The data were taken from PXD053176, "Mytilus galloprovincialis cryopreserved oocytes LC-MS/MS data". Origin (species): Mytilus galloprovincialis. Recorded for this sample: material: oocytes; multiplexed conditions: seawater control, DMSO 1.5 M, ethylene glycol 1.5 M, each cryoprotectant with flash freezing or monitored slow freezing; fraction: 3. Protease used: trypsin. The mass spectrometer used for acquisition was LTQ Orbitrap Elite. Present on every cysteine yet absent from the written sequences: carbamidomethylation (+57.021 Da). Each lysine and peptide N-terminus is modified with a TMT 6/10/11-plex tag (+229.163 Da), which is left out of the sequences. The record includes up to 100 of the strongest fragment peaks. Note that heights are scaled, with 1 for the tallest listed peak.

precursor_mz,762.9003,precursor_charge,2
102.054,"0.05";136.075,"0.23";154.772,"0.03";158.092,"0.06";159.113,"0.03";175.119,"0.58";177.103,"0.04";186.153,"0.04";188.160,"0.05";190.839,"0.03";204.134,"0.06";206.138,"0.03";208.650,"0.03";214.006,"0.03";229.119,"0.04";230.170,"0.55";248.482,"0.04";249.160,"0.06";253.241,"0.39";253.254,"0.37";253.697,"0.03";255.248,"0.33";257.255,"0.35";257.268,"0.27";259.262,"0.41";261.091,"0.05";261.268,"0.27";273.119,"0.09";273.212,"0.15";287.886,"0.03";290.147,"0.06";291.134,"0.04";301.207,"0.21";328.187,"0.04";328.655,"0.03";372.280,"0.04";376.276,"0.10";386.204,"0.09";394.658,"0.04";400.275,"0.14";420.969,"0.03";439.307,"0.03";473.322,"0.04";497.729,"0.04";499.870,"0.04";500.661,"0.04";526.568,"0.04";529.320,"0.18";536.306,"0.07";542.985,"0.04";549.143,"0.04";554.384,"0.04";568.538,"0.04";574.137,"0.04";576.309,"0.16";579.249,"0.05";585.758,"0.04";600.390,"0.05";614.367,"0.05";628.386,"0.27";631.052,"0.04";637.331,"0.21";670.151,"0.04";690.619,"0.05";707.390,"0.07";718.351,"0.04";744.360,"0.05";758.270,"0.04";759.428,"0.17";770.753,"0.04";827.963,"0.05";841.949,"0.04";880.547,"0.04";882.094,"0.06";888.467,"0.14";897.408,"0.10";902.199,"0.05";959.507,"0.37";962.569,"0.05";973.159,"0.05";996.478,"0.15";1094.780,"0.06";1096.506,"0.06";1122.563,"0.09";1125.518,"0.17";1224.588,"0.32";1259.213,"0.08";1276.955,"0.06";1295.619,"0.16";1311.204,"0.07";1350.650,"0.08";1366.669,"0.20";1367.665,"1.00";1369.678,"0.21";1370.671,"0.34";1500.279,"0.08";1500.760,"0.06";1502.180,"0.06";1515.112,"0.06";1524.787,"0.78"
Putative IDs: {"AVEVMEAYIDR": "99%"}
PTMs: only the fixed ones; Formula: C64[13C]4H110N15[15N]O21S; Monoisotopic mass: 1523.7857 Da; Precursor error: +0.2 ppm; Matched intensity: 42%; Bond coverage: 10 of 10; Protein: Fatty acid amide hydrolase 2 (MGAL_10B065968, A0A8B6C851); Residues: 72-82; Precursor neutral mass: 1523.786 Da
Peak assignments: Imm-E at 102.054, Imm-Y at 136.075, y1-NH3 at 158.092, y1 at 175.119, whole tag at 230.170, y2-NH3 at 273.119, a1 at 273.212, y2 at 290.147, b1 at 301.207, int. VEV at 328.187, a2 at 372.280, y3-NH3 at 386.204, b2 at 400.275, b3 at 529.320, a4 at 600.390, b4 at 628.386, y5 at 637.331, b5 at 759.428, b6 at 888.467, y7 at 897.408, b7 at 959.507, y8 at 996.478, b8 at 1122.563, y9 at 1125.518, y10 at 1224.588, precursor at 1524.787